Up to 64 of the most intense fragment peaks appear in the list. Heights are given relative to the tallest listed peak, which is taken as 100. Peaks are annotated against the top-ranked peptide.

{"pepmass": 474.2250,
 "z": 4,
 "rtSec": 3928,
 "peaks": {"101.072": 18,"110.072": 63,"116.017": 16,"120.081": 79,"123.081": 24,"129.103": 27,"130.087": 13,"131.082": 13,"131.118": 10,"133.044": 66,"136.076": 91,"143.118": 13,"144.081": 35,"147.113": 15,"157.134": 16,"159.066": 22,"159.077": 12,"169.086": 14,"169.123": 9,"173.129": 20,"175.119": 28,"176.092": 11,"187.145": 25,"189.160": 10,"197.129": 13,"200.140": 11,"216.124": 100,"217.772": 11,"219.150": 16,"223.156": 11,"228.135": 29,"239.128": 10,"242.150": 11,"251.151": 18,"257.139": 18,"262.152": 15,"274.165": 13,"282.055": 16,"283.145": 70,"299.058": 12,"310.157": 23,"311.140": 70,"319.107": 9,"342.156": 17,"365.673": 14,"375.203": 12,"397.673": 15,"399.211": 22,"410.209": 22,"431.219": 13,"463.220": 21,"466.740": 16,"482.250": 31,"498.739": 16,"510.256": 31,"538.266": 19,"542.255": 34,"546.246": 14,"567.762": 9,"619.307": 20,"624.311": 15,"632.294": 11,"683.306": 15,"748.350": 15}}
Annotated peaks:
136.076: immonium Y
120.081: immonium F
311.140: b(2)
283.145: a(2)
133.044: immonium C(cam)
110.072: immonium H
542.255: y(9)(2+)
510.256: y(9)-64(2+)
482.250: y(4)-64
228.135: int. VQ
175.119: y(1)
310.157: y(5)-64(2+)
399.211: y(3)
410.209: b(3)
463.220: y(7)(2+)
619.307: y(5)-64
538.266: b(4)
101.072: immonium Q
342.156: y(5)(2+)
498.739: y(8)(2+)
466.740: y(8)-64(2+)
748.350: y(6)-64
683.306: y(5)
397.673: y(6)-18(2+)
262.152: y(2)
546.246: y(4)
431.219: y(7)-64(2+)
131.082: int. SA-28
159.077: int. SA
375.203: int. FVQ
200.140: int. VQ-28
242.150: int. QL
319.107: int. C(+57.02)SA
Call: YFVQLC(+57.02)SALEHM(+15.99)HSR
Conf.: 0.99
Formula: C82H124N24O24S2
Precursor error: +2.5 ppm
Intensity explained: 62%
Bonds covered: 11 of 14
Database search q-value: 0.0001
Taxon: Homo sapiens
Order taken from the database: Y1-F2, L5-C6, L9-E10

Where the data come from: Sample species: Homo sapiens. Recorded for this sample: strain: U2OS; material: cells; treatment: MG132 (proteasome inhibitor); dose: 10 µM; time: 4 h; medium: DMEM with 10% fetal bovine serum; extract: diGly (K-ε-GG) antibody enrichment; fraction: pool P1. The proteins had been digested by trypsin. These are HCD spectra acquired on Q Exactive.